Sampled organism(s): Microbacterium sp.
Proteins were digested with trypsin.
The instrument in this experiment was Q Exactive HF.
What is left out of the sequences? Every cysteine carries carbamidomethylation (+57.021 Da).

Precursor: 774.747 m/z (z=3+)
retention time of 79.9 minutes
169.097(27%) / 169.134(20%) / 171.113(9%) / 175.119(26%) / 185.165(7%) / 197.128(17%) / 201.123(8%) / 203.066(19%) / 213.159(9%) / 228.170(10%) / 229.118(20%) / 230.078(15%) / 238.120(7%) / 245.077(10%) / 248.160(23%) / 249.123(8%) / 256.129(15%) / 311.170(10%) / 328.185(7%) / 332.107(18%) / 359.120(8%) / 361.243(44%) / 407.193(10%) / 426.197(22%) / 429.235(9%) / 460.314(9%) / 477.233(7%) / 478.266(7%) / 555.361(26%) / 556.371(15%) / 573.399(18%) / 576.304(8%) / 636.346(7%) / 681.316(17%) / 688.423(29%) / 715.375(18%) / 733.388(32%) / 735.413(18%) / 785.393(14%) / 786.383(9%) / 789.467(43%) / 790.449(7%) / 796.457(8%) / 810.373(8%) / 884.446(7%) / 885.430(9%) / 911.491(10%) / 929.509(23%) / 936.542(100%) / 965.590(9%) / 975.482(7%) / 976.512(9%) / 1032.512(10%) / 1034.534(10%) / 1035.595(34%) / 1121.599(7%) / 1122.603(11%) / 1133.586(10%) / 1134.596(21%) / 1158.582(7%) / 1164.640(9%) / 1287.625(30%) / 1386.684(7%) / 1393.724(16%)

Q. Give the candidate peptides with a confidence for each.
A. VKSYPASPVNDEVFTDIVLTK (firm)

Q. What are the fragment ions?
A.
936.542: y8
361.243: y3
789.467: y7
1035.595: y9
733.388: b7
1287.625: b12
688.423: y6
169.097: internal PA
929.509: b9
248.160: y2
426.197: internal PVND
169.134: internal PV-CO
229.118: internal EV
573.399: y5
715.375: b7-H2O
197.128: internal PV
1393.724: y12
256.129: internal PAS
230.078: internal ND
556.371: y5-NH3
245.077: internal DE
228.170: b2
911.491: b9-H2O
311.170: internal PVN
213.159: internal IV
1164.640: y10
460.314: y4
429.235: internal TDIV
249.123: internal FT
201.123: internal EV-CO
359.120: internal NDE
478.266: b4
477.233: internal EVFT
1158.582: b11
328.185: internal DIV
238.120: internal PAS-H2O
1386.684: b13
185.165: internal IV-CO